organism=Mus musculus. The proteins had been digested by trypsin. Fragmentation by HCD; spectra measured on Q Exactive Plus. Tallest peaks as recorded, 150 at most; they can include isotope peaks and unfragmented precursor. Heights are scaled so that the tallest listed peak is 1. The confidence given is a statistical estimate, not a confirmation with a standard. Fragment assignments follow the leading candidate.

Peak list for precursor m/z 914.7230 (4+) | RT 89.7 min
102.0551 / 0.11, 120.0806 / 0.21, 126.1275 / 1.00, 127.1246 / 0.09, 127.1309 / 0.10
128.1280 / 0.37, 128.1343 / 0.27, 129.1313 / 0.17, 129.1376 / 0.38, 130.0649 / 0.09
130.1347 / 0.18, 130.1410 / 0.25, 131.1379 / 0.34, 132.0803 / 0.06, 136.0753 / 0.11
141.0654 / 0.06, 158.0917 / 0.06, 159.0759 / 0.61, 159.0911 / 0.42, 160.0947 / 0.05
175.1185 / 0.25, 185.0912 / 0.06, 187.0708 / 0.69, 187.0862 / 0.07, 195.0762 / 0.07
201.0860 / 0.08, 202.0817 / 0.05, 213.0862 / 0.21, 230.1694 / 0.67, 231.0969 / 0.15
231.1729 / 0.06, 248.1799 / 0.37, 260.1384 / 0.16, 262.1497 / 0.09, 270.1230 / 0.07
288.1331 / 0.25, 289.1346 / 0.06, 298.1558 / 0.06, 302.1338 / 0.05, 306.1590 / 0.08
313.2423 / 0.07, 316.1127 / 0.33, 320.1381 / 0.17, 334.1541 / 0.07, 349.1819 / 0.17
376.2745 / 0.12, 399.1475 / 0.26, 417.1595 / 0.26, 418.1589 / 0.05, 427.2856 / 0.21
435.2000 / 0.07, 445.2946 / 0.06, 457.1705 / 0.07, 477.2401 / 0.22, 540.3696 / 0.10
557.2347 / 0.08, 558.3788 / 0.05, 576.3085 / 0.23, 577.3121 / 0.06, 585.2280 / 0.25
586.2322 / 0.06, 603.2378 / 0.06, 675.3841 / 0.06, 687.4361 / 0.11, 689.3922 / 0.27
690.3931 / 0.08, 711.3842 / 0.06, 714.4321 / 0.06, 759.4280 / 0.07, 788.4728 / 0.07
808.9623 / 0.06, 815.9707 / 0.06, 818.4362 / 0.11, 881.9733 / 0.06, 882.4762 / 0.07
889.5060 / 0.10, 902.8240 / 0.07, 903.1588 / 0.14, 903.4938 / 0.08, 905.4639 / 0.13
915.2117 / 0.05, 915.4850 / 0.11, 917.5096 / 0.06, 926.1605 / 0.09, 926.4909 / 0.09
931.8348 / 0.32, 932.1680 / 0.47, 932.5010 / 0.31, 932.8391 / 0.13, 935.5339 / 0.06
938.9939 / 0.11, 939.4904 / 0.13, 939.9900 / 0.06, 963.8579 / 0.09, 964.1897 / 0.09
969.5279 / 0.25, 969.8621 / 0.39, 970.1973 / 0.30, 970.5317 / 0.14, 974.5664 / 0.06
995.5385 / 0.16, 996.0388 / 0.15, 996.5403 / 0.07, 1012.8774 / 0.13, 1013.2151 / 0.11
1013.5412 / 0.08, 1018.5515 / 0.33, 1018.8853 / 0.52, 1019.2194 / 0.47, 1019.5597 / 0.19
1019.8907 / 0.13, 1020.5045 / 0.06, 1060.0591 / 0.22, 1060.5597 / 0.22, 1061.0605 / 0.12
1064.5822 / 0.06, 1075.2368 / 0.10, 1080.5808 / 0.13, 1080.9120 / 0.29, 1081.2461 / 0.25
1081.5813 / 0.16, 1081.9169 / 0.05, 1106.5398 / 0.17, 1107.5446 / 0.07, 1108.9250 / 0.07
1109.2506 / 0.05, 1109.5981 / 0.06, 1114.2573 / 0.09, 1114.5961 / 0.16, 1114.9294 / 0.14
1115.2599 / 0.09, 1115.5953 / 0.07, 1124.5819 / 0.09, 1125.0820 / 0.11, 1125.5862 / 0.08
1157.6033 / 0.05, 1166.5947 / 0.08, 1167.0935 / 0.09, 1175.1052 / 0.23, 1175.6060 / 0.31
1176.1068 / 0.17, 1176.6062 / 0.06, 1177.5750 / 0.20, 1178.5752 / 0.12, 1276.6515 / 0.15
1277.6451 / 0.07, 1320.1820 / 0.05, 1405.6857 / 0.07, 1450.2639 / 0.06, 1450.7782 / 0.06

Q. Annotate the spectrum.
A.
* 175.1185 = y1
* 262.1497 = y2
* 349.1819 = y3
* 477.2401 = y4
* 576.3085 = y5
* 689.3922 = y6
* 818.4362 = y7
* 905.4639 = y8
* 1106.5398 = y10
* 1177.5750 = y11
* 1276.6515 = y12
* 1405.6857 = y13
* 881.9733 = y14^2+
* 938.9939 = y15^2+
* 995.5385 = y16^2+
* 1060.0591 = y17^2+
* 1124.5819 = y18^2+
* 1175.1052 = y19^2+
* 902.8240 = y20^3+
* 931.8348 = y21^3+
* 969.5279 = y22^3+
* 1018.5515 = y23^3+
* 1080.5808 = y24^3+
* 1114.2573 = y25^3+
* 187.0708 = b2
* 316.1127 = b3
* 417.1595 = b4
* 603.2378 = b5
* 158.0917 = y1-17
* 1166.5947 = y19-17^2+
* 399.1475 = b4-18
* 585.2280 = b5-18
* 159.0759 = a2
* 201.0860 = int(AE)
* 202.0817 = int(SN)
* 213.0862 = int(ET-18)
* 231.0969 = int(ET)
* 260.1384 = int(TW-28)
* 270.1230 = int(TW-18)
* 288.1331 = int(TW)
* 302.1338 = int(AET)
* 306.1590 = int(WF-28)
* 334.1541 = int(WF)
* 427.2856 = int(SK(tmt)-18)
* 435.2000 = int(TWF)
* 445.2946 = int(SK(tmt))
* 540.3696 = int(LSK(tmt)-18)
* 558.3788 = int(LSK(tmt))
* 675.3841 = int(SK(tmt)TE)
* 714.4321 = int(ELNK(tmt))
* 102.0551 = imm E
* 120.0806 = imm F
* 159.0911 = imm W
* 230.1694 = cleaved tag
* 126.1275 = reporter
* 127.1246 = reporter
* 127.1309 = reporter
* 128.1280 = reporter
* 128.1343 = reporter
* 129.1313 = reporter
* 129.1376 = reporter
* 130.1347 = reporter
* 130.1410 = reporter
* 131.1379 = reporter
* 160.0947 = imm W M+1
* 231.1729 = cleaved tag M+1
* 289.1346 = int(TW) M+1
* 418.1589 = b4 M+1
* 577.3121 = y5 M+1
* 586.2322 = b5-18 M+1
* 690.3931 = y6 M+1
* 882.4762 = y14^2+ M+1
* 903.1588 = y20^3+ M+1
* 903.4938 = y20^3+ M+2
* 932.1680 = y21^3+ M+1
* 932.5010 = y21^3+ M+2
* 932.8391 = y21^3+ M+3
* 939.4904 = y15^2+ M+1
* 939.9900 = y15^2+ M+2
* 969.8621 = y22^3+ M+1
* 970.1973 = y22^3+ M+2
* 970.5317 = y22^3+ M+3
* 996.0388 = y16^2+ M+1
* 996.5403 = y16^2+ M+2
* 1018.8853 = y23^3+ M+1
* 1019.2194 = y23^3+ M+2
* 1019.5597 = y23^3+ M+3
* 1060.5597 = y17^2+ M+1
* 1061.0605 = y17^2+ M+2
* 1080.9120 = y24^3+ M+1
* 1081.2461 = y24^3+ M+2
* 1081.5813 = y24^3+ M+3
* 1107.5446 = y10 M+1
* 1114.5961 = y25^3+ M+1
* 1114.9294 = y25^3+ M+2
* 1115.2599 = y25^3+ M+3
* 1125.0820 = y18^2+ M+1
* 1125.5862 = y18^2+ M+2
* 1167.0935 = y19-17^2+ M+1
* 1175.6060 = y19^2+ M+1
* 1176.1068 = y19^2+ M+2
* 1176.6062 = y19^2+ M+3
* 1178.5752 = y11 M+1
* 1277.6451 = y12 M+1

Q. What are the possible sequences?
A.
  DAETWFLSK(tmt)TEELNK(tmt)EVASNSELVQSSR (99%)

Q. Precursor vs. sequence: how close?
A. The mass error is -4.2 ppm, as the calculated m/z is 914.7268.

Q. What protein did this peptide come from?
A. Keratin, type I cytoskeletal 16 (KRT16, P08779, Homo sapiens), residues 303 to 330.

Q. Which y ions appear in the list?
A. y1, y2, y3, y4, y5, y6, y7, y8, y10, y11, y12, y13, y14, y15, y16, y17, y18, y19, y20, y21, y22, y23, y24 and y25.

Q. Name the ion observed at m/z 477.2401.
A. Ion y4 is the peak at m/z 477.2401: the last 4 residues (QSSR), charge 1+.